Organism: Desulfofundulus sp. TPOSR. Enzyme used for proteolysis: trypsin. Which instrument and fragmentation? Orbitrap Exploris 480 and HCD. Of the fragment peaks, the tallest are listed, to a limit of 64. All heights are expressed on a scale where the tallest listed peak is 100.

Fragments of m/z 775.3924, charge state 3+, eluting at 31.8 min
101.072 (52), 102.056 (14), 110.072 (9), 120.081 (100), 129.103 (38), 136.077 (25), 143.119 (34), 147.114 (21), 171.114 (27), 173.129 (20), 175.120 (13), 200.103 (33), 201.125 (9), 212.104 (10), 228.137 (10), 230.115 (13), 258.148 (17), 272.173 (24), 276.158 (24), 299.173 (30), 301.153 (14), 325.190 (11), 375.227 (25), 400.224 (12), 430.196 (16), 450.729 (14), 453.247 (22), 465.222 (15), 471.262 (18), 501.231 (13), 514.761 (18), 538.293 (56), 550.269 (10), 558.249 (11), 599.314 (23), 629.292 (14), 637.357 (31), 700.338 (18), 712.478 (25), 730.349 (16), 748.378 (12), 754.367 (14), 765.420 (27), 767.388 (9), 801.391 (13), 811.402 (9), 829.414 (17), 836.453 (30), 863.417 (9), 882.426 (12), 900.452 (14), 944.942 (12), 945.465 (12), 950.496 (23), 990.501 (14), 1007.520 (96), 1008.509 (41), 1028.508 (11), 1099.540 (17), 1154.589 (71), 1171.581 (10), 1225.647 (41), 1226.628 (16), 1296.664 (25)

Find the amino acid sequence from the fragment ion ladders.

Taking the precursor at m/z 775.3924 with its charge of 3+, we get a neutral mass of 2323.155 Da.

We read the y series from the C-terminus, starting from water plus a proton (19.018):
y1 147.114: +128.096 = K
y2 276.158: +129.044 = E
y3 375.227: +99.069 = V
y4 538.293: +163.066 = Y
y5 637.357: +99.064 = V
y6 765.420: +128.063 = Q
y7 836.453: +71.033 = A
y8 950.496: +114.043 = N
y9 1007.520: +57.024 = G
y10 1154.589: +147.069 = F
y12 1296.664: +142.075 = a mass that would fit A + A
Last y ion to MH+: 1027.50 = a stretch that the mass alone does not identify

b ions in order from the N-terminus, measured from a proton (1.007):
b2 171.114: +170.107 = perhaps A + V, or G + L/I (order unknown)
b3 299.173: +128.059 = Q
b4 400.224: +101.051 = T
b5 471.262: +71.038 = A
b6 599.314: +128.052 = Q
b8 829.414: +230.100 = perhaps E + T, or M + V (order unknown)
b9 900.452: +71.038 = A
b10 1028.508: +128.056 = Q
b11 1099.540: +71.032 = A

Between the cleavages of b 1099.540 and y 1154.589, by the precursor mass: 71.04 = A

Reading, N- to C-terminus: [170.107]QTAQ[230.100]AQAAFGNAQVYVEK (unresolved stretches are given as masses).

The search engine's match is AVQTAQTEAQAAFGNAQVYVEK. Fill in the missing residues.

The gap of 170.107 is AV, calculated 170.106.
The gap of 230.100 is TE, calculated 230.090.
Calculated mass 2323.144 Da; observed 2323.155 Da.

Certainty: 99%
Fragment matches: Imm-Q = 101.07, Imm-E = 102.06, Imm-F = 120.08, y1-H2O = 129.10, Imm-Y = 136.08, a2 = 143.12, y1 = 147.11, b2 = 171.11, AQ internal = 200.10, QT-H2O internal = 212.10, VQ internal = 228.14, QT internal = 230.12, y2-H2O = 258.15, y2 = 276.16, b3 = 299.17, QTA internal = 301.15, y3 = 375.23, b4 = 400.22, AQTE internal = 430.20, b5-H2O = 453.25, b5 = 471.26, y4 = 538.29, b6 = 599.31, y5 = 637.36, y14²⁺ = 748.38, y6 = 765.42, b8-H2O = 811.40, b8 = 829.41, y7 = 836.45, y16²⁺ = 863.42, b9-H2O = 882.43, b9 = 900.45, y8 = 950.50, y9-NH3 = 990.50, y9 = 1007.52, b10 = 1028.51, b11 = 1099.54, y10 = 1154.59, y11 = 1225.65, y12 = 1296.66